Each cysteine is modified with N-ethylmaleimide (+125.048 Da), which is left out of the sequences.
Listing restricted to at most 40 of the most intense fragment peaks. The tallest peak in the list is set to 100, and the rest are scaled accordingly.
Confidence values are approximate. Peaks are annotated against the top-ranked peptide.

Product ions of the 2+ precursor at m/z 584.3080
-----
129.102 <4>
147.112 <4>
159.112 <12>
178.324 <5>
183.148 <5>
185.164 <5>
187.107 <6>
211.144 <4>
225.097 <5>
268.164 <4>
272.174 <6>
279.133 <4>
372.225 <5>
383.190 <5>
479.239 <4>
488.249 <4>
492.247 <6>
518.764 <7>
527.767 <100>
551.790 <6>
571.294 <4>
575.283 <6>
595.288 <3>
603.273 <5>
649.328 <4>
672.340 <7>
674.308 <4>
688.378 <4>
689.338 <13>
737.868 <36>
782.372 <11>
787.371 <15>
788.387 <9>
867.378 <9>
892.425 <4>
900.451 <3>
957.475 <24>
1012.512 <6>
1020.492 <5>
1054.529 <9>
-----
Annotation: 571.29 is y5, 672.34 is y6 +T, 787.37 is y7 +D, 900.45 is y8 +L, 957.48 is y9 +G, 479.24 is y9 2+, 1054.53 is y10 +P, 527.77 is y10 2+, 211.14 is b2 +IP, 268.16 is b3 +G, 518.76 is y10-H2O 2+, 488.25 is b10-H2O 2+, 183.15 is a2, 225.10 is internal HS, 383.19 is internal PGLD
Candidate: IPGLDTTAHSR (0.99)
Precursor mass error: -2.5 ppm | Explained intensity: 52% | Bond coverage: 6 of 10 | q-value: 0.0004

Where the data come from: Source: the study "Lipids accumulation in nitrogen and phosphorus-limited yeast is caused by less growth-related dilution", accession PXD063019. The study's record names Yarrowia lipolytica and Rhodotorula toruloides. Experimental condition: strain: IFO0880; material: cells; method: label-free data-dependent acquisition, Orbitrap Fusion Lumos. enzyme=trypsin. The technique used to fragment the peptides was HCD.